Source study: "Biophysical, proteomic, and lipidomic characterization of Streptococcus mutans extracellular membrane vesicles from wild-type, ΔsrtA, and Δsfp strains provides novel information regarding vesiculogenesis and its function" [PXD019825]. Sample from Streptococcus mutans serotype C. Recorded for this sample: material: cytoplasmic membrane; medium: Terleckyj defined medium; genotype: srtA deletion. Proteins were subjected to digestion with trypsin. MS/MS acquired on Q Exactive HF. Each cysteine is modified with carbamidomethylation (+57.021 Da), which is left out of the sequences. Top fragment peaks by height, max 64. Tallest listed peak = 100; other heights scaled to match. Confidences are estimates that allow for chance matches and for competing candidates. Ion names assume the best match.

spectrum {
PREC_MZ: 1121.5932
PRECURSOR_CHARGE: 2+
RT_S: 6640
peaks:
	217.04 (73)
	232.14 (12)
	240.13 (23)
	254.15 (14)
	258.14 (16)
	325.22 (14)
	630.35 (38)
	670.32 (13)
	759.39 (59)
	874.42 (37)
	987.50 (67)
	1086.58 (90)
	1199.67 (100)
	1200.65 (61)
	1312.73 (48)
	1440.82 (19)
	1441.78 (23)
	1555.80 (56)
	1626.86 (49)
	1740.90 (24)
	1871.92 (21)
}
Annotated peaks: y2 232.14, b3-H2O 240.13, b3 258.14, y6 630.35, b7-NH3 670.32, y7 759.39, y8 874.42, y9 987.50, y10 1086.58, y11 1199.67, y12 1312.73, y13 1440.82, y14 1555.80, y15 1626.86, y16 1740.90, y17 1871.92
Putative peptide: VGTIMNADQIIVLDEGEIVGR, firm, 99%
Modifications: none; Calculated monoisotopic mass: 2241.1675 Da; Precursor error: +1.9 ppm; Explained intensity: 78%; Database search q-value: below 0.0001; From protein: ABC transporter ATP-binding protein (IGS65_003645, A0AAX1K576); Observed mass: 2241.172 Da; Residues the ladder does not order: V1-T3, G16-V19, G20-R21